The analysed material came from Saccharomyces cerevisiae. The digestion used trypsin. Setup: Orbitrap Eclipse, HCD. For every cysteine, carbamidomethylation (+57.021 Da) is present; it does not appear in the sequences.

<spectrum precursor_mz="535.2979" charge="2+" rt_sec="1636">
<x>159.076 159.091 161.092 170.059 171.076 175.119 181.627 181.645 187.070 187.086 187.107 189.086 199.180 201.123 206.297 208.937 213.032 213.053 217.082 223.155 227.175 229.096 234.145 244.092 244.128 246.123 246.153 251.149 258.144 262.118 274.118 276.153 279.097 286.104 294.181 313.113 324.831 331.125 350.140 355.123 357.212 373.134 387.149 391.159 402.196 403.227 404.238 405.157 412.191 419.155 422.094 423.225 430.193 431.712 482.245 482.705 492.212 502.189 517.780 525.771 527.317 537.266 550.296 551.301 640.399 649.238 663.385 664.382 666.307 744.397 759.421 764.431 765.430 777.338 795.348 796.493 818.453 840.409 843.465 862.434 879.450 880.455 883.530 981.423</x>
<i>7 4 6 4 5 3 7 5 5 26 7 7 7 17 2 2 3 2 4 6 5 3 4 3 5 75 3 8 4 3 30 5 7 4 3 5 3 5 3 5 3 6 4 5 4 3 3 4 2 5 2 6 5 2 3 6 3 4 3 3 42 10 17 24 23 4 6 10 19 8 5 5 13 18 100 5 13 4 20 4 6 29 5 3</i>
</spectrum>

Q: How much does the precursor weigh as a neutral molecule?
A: 1068.581 Da = 2 × (m/z − 1.00728).

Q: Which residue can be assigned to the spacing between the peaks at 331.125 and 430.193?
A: The observed gap, 99.068, agrees with the residue mass of valine (V), 99.068.

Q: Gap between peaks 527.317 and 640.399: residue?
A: The difference is 113.082, which corresponds to leucine or isoleucine (L/I), residue mass 113.084.

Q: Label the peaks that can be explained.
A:
y2: 234.145
y5: 527.317
y6: 640.399
y8: 796.493
y9: 883.530
b2: 187.070
b4: 331.125
b5: 430.193
b4-H2O: 313.113
b5-H2O: 412.191
b9-H2O: 818.453
a2: 159.076
a5: 402.196

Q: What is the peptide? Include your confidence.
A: DASGVLPPVSK
Certainty: secure